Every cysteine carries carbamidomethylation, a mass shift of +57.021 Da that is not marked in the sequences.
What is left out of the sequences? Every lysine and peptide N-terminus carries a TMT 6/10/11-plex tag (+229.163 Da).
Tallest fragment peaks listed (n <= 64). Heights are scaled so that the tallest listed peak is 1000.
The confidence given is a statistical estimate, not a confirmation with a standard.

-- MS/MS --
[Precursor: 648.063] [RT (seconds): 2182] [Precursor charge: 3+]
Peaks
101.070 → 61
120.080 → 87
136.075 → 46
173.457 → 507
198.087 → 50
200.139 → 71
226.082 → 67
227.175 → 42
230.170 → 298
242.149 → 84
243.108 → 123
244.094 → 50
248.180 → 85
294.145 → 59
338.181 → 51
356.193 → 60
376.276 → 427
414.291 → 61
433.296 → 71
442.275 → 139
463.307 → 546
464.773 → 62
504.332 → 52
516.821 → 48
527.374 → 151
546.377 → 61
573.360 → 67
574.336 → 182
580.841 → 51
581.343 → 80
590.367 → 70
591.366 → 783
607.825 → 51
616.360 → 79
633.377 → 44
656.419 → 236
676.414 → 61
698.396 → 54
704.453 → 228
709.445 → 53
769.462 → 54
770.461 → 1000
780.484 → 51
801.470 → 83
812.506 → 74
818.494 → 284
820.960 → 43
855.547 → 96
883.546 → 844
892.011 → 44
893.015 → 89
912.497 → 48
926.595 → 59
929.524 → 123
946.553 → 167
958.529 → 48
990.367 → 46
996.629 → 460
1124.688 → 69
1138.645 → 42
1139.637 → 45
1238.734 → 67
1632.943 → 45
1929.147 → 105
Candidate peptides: {"ALLENLLQNIQSK": 0.99}
Modifications: only the fixed ones
Formula: C81[13C]8H154N20[15N]2O25
Bond coverage: 11 of 12
Protein match: Inositol polyphosphate 4-phosphatase type II (INPP4B, O15327)
Observed mass: 1941.167 Da
Order taken from the database: A1-L2
Fragment assignments: y1 376.276, y2 463.307, y3 591.366, y4 704.453, y5 818.494, y6 946.553, b2 414.291, b3 527.374, b4 656.419, b5 770.461, b6 883.546, b7 996.629, b8 1124.688, b9 1238.734, y3-H2O 573.360, y3-NH3 574.336, y5-NH3 801.470, y6-NH3 929.524, y6-H2O++ 464.773, a6 855.547, int EN-H2O 226.082, int LL 227.175, int LQ 242.149, int QN 243.108, int EN 244.094, int LQN 356.193, Q immonium 101.070, whole tag 230.170

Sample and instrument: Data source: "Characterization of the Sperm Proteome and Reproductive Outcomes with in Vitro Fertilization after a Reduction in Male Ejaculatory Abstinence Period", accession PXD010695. Sample organism: Homo sapiens. Experimental condition: material: sperm from semen; clinical group: normal. Digestion of the proteins employed trypsin. Instrument used: Orbitrap Fusion. Fragmentation used: HCD.